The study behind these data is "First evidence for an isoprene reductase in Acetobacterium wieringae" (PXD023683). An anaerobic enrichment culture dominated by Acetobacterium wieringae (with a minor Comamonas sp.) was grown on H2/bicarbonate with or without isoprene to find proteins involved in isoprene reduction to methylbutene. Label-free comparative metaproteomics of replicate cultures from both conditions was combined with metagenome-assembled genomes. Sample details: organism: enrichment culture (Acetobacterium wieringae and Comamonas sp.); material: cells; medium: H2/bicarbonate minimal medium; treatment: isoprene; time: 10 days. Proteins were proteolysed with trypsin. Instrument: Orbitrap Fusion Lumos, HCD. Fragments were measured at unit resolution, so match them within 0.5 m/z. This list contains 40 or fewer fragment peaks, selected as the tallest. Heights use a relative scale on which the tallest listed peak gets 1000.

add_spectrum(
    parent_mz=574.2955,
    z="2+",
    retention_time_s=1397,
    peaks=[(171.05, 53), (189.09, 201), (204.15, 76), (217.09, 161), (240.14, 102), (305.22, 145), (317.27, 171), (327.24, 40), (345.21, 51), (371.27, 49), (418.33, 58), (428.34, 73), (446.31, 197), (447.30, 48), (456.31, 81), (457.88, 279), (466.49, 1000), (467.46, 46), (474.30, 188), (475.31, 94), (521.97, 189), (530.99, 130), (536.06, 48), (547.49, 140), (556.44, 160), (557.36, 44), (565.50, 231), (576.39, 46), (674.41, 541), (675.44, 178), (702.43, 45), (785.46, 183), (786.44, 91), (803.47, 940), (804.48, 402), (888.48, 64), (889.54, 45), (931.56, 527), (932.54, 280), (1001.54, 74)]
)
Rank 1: SEKEVEEGLK
How sure: confident
Other possibilities: nothing close
Modified residues: none
Backbone bonds with an ion: 7 of 9
Observed mass: 1146.576 Da
Annotation: {"466.49": "y8²⁺", "803.47": "y7", "674.41": "y6", "931.56": "y8", "804.48": "y7+i", "932.54": "y8+i", "565.50": "parent-H2O²⁺", "189.09": "a2", "446.31": "y4", "521.97": "y9-H2O²⁺", "474.30": "b4", "785.46": "y7-H2O", "675.44": "y6+i", "317.27": "y3 or a3", "217.09": "b2", "530.99": "y9²⁺", "456.31": "b4-H2O", "1001.54": "b9", "428.34": "y4-H2O", "888.48": "b8", "345.21": "b3", "447.30": "y4+i", "889.54": "b8+i", "702.43": "b6", "327.24": "b3-H2O"}